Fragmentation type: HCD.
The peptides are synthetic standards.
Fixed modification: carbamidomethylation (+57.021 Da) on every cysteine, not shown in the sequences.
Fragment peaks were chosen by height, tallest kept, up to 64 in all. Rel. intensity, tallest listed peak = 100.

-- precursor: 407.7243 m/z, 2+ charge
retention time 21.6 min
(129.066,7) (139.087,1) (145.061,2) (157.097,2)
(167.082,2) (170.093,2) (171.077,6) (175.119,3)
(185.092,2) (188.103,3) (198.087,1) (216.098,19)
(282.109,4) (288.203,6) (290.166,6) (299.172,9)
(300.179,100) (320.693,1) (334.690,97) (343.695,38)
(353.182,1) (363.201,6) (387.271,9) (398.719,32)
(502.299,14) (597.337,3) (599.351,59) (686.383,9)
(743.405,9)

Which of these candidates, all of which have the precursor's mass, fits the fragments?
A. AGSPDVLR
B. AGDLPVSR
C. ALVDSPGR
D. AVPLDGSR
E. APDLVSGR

It is A, AGSPDVLR. Series b and y, matched ions: 11 for A, 5 for B, 2 for C, 2 for D and 2 for E.

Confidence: high, 99%
Annotation: 175.119 (y1 +R), 288.203 (y2 +L), 387.271 (y3 +V), 502.299 (y4 +D), 599.351 (y5 +P), 300.179 (y5^2), 686.383 (y6 +S), 343.695 (y6^2), 743.405 (y7 +G), 129.066 (b2 +AG), 216.098 (b3 +S), 334.690 (y6-18^2), 363.201 (y7-18^2), 198.087 (b3-18), 188.103 (a3), 398.719 (precursor-18^2), 145.061 (internal GS), 157.097 (internal SP-28), 167.082 (internal SP-18), 185.092 (internal SP)